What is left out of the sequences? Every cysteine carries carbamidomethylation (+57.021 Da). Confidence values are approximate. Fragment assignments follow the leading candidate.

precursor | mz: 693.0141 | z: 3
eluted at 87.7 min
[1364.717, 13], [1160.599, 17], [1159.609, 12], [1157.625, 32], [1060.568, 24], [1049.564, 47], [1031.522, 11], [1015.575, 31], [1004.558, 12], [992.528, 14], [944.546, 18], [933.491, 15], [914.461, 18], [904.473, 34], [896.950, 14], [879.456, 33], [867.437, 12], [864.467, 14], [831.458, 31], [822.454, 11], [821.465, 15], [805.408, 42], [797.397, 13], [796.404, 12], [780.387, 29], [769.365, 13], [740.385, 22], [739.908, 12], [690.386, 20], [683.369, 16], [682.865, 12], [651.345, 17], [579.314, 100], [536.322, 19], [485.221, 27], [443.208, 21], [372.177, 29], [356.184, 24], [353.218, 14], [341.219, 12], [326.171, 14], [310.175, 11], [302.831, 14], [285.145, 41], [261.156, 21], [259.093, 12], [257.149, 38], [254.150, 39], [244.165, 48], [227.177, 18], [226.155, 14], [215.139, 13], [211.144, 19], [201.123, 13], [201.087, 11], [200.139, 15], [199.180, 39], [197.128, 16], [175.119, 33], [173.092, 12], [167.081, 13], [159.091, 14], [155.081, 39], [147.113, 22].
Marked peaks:
147.113 y1
261.156 y2
536.322 y4
651.345 y5
326.171 y5++
780.387 y6
879.456 y7
992.528 y8
1049.564 y9
896.950 y16++
285.145 b2
356.184 b3
485.221 b4
769.365 b7
1159.609 y10-H2O
1160.599 y10-NH3
257.149 a2
Top hit: [Acetyl]-LEAELGNMQGLVEDFKNK
Certainty: highly likely, 85%
Modified residues: acetylation on the N-terminus
Elemental formula: C90H145N23O31S
Error: +0.3 ppm
Explained intensity: 28%
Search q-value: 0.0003
Species: Mus musculus
Measured neutral mass: 2076.020 Da

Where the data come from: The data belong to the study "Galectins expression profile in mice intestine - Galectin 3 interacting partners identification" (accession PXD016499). The sample was sourced from Mus musculus. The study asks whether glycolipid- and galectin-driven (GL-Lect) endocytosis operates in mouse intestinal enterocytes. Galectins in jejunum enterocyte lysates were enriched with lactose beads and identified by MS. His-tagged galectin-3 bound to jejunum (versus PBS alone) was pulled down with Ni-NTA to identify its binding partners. The sample: strain: C57BL/6; material: jejunum enterocytes. Peptides were generated by digestion with trypsin. The spectra were recorded with HCD fragmentation.